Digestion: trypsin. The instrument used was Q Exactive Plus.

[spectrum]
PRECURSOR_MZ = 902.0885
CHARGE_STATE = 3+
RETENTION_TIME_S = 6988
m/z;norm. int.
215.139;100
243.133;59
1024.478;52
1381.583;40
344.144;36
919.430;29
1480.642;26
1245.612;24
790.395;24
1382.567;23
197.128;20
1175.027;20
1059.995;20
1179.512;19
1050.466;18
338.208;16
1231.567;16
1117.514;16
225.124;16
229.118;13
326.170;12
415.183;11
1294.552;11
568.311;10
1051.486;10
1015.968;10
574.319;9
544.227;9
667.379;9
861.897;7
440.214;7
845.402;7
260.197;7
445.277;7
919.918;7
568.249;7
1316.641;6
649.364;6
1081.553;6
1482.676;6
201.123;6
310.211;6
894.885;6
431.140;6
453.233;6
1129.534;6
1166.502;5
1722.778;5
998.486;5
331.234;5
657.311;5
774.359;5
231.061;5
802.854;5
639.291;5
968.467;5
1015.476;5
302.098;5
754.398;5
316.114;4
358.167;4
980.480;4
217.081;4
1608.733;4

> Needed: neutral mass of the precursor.
2703.244 Da; that is (m/z − 1.00728) times 3.

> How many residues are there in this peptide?
It has 24 residues.

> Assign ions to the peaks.
* 260.197 = y2 +IK
* 331.234 = y3 +A
* 445.277 = y4 +N
* 574.319 = y5 +E
* 790.395 = y7 +SE
* 919.430 = y8 +E
* 1050.466 = y9 +M
* 1179.512 = y10 +E
* 1294.552 = y11 +D
* 1381.583 = y12 +S
* 1480.642 = y13 +V
* 1608.733 = y14 +K
* 1722.778 = y15 +N
* 861.897 = y15^2
* 1024.478 = y18^2 +PID
* 1059.995 = y19^2 +A
* 1117.514 = y20^2 +D
* 1175.027 = y21^2 +D
* 1231.567 = y22^2 +I
* 243.133 = b2 +EI
* 657.311 = b6
* 1015.476 = y18-H2O^2
* 1015.968 = y18-NH3^2
* 1051.486 = y19-NH3^2
* 1166.502 = y21-NH3^2
* 225.124 = b2-H2O
* 338.208 = b3-H2O
* 453.233 = b4-H2O
* 639.291 = b6-H2O
* 215.139 = a2
* 201.123 = int. ID-CO
* 217.081 = int. ES
* 229.118 = int. ID
* 231.061 = int. DD
* 302.098 = int. DDA
* 326.170 = int. PID
* 344.144 = int. IDD
* 415.183 = int. IDDA
* 440.214 = int. PIDN
* 568.311 = int. PIDNK
* 667.379 = int. PIDNKV

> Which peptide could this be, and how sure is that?
EIIDDAPIDNKVSDEMESEENAIK
Certainty: secure, 99%
Not ruled out: none

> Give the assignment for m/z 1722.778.
m/z 1722.778 corresponds to y15, i.e. the last 15 residues (NKVSDEMESEENAIK), charge 1+.

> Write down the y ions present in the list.
y2, y3, y4, y5, y7, y8, y9, y10, y11, y12, y13, y14, y15, y18, y19, y20, y21 and y22.

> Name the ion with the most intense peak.
Ion: a2. m/z: 215.139. Corresponds to the first 2 residues (EI), charge 1+, minus CO.

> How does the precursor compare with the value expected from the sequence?
The error is +0.1 ppm relative to the theoretical m/z of 902.0884.